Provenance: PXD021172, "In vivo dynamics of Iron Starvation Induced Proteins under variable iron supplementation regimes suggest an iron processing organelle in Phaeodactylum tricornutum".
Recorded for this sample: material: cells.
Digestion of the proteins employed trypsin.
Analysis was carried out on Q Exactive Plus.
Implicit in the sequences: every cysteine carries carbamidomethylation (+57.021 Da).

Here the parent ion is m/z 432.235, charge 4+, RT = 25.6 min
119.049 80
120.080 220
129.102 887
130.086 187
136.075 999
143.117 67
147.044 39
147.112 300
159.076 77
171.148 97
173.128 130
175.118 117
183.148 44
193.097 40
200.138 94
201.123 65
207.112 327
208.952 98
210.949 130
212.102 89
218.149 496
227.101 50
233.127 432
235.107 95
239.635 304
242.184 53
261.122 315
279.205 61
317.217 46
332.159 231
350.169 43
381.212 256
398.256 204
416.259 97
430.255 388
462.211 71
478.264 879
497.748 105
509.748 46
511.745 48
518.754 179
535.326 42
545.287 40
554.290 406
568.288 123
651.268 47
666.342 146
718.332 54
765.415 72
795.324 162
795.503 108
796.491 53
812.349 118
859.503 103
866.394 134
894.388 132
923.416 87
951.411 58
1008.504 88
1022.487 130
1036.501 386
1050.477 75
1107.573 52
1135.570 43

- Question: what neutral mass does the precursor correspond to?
  In daltons, 1724.911, from (m/z − 1.00728) × 4.

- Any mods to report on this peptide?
  No, there is none to report.

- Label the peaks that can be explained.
  129.102 = y1-H2O, 130.086 = y1-NH3, 136.075 = imm(Y), 147.112 = y1, 200.138 = y2-H2O, 201.123 = y2-NH3, 218.149 = y2, 239.635 = y4++, 242.184 = b2, 332.159 = int(PYA), 381.212 = y3, 478.264 = y4, 509.748 = b9-H2O++, 518.754 = b9++, 568.288 = b10++, 1008.504 = a9, 1036.501 = b9, 1107.573 = a10, 1135.570 = b10

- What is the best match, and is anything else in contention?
  1. IKSDRYESGVIPYAK: 99%

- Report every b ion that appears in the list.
  b2, b9 and b10.

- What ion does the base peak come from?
  m/z 136.075 corresponds to imm(Y), i.e. the immonium ion of tyrosine.